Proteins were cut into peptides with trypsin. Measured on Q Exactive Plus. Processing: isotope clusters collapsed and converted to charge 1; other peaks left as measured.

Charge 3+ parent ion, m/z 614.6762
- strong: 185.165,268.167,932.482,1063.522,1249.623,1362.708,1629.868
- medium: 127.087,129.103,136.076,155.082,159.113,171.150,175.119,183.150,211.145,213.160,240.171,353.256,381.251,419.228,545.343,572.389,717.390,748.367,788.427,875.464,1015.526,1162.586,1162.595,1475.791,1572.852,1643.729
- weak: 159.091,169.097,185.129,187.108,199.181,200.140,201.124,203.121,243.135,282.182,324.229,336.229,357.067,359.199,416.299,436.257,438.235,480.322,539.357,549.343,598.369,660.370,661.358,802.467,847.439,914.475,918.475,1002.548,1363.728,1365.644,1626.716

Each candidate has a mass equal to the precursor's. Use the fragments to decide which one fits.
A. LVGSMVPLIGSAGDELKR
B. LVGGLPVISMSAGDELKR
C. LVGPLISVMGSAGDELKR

(C)
Match counts for b and y ions: 13 for A, 12 for B and 19 for C.

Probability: 99%
Peak annotations: 1249.623 -> y12; 1063.522 -> y10; 932.482 -> y9; 185.165 -> a2; 1629.868 -> y16; 268.167 -> int GPL; 1362.708 -> y13; 717.390 -> y6; 155.082 -> int GP; 1162.586 -> y11; 213.160 -> b2; 875.464 -> y8; 788.427 -> y7; 175.119 -> y1; 1572.852 -> y15; 127.087 -> int GP-CO; 545.343 -> y4; 211.145 -> int PL; 381.251 -> int GPLI; 183.150 -> int PL-CO; 1475.791 -> y14; 159.113 -> int SV-CO; 187.108 -> int SV; 200.140 -> y3-NH3²⁺; 1363.728 -> y13 13C; 169.097 -> int SV-H2O; 416.299 -> y3; 201.124 -> int IS; 660.370 -> y5; 359.199 -> y6²⁺; 914.475 -> y9-H2O; 438.235 -> y8²⁺; 243.135 -> int EL; 324.229 -> int PLI; 480.322 -> b5